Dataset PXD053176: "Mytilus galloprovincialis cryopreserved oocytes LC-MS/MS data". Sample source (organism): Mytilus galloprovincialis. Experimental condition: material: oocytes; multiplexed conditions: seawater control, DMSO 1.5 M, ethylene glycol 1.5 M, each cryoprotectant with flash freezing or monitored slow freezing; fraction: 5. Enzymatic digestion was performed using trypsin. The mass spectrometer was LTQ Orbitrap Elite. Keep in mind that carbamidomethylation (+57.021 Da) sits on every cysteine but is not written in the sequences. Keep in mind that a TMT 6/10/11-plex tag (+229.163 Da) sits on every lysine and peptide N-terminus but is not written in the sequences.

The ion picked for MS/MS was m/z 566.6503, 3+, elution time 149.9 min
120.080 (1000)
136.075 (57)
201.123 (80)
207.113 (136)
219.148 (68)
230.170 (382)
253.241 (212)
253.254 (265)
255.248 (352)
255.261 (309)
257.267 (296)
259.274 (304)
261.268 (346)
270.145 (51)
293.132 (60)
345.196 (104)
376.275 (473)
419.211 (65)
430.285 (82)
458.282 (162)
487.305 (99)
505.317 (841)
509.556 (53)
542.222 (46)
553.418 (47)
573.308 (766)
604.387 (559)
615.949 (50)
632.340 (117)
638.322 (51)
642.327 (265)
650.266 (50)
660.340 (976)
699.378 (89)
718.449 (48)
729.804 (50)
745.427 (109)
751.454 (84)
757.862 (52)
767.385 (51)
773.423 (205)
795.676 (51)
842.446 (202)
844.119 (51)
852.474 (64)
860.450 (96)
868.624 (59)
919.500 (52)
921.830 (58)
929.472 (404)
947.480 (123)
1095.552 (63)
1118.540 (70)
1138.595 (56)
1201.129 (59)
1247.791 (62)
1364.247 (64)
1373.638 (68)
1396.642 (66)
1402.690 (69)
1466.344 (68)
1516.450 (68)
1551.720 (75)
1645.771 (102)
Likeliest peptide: DLDSLSSFVEK
How sure: high
Modifications: only the fixed ones; Elemental formula: C70[13C]8H126N14[15N]2O25; Monoisotopic mass: 1696.9289 Da; Precursor mass error: +0.1 ppm; Bond coverage: 10 of 10; Source protein: Thioredoxin domain-containing protein 5 (MGAL_10B041593, A0A8B6BT38); Position in protein: 496-506; Protein's organism: Mytilus galloprovincialis
Peak assignments: imm(F) 120.08; b4 660.34; y2 505.32; b3 573.31; y3 604.39; y1 376.28; b7-H2O 929.47; tag ion 230.17; b4-H2O 642.33; b5 773.42; b6-H2O 842.45; b2 458.28; b7 947.48; a5 745.43; b1 345.20; y2-H2O 487.31; b6 860.45; y4 751.45; a2 430.29; internal SL 201.12